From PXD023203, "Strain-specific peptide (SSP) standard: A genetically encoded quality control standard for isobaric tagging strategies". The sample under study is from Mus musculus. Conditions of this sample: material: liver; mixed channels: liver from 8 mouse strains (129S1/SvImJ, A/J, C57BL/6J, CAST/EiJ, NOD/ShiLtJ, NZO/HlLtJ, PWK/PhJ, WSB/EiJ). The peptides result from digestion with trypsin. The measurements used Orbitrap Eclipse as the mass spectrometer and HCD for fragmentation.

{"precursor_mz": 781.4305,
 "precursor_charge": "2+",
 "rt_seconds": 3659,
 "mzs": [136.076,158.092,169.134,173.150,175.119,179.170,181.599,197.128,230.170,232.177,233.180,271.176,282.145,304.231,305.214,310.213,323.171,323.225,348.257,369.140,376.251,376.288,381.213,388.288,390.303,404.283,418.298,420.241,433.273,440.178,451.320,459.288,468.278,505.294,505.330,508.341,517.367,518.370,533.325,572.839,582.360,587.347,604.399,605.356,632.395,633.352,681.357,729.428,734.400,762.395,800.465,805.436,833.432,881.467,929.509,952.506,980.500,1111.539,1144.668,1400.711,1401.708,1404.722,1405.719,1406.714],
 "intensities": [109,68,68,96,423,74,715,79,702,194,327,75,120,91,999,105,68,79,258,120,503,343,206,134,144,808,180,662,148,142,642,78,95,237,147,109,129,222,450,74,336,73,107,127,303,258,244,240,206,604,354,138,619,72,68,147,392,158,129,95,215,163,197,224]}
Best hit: [+304.2071]-AT[+27.9949]QEAFMK[+304.2071]
Match confidence: fairly high
Mods: a TMTpro tag on the N-terminus, formylation on T2 and a TMTpro tag on K8 | Molecular formula: C57[13C]14H114N12[15N]4O20S | Theoretical neutral mass: 1560.8467 Da | Protein's organism: Mus musculus
Identified fragments: 305.214 [whole tag], 451.320 [y1], 833.432 [b5], 762.395 [b4], 376.251 [b1], 980.500 [b6], 800.465 [y4], 582.360 [y2], 348.257 [a1], 633.352 [b3], 729.428 [y3], 505.294 [b2], 734.400 [a4], 1111.539 [b7], 952.506 [a6], 805.436 [a5], 605.356 [a3], 929.509 [y5]